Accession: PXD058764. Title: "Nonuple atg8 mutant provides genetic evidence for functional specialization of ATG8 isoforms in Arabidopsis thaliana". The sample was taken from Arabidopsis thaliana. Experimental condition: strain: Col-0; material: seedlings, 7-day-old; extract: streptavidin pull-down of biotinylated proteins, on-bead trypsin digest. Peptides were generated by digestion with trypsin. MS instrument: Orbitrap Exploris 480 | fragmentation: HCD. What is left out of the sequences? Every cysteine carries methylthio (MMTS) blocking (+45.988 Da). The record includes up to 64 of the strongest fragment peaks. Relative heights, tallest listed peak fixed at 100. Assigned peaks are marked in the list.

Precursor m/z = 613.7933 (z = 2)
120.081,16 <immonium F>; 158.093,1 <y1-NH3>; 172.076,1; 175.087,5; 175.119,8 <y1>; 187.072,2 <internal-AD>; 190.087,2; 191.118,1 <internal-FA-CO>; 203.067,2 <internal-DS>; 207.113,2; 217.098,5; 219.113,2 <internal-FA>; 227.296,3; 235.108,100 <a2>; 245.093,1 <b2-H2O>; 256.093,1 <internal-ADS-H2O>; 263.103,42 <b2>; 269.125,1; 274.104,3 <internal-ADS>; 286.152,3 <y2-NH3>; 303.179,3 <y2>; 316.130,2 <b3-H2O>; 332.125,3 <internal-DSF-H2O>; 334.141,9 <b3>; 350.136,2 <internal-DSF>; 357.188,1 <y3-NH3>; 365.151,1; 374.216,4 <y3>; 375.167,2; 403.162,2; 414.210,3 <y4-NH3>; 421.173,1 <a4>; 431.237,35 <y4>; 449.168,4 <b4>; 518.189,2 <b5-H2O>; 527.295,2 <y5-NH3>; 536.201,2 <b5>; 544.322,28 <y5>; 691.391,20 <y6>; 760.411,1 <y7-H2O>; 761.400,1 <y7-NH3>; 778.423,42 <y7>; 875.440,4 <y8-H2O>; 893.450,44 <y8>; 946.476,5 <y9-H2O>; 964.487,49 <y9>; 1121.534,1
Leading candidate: DFADSFLGAQR (0.99)
Molecular formula: C54H79N15O18
Calculated monoisotopic mass: 1225.5728 Da
Intensity explained: 94%
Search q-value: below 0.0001
Observed mass: 1225.572 Da
Residues whose order the peaks leave open: D1-F2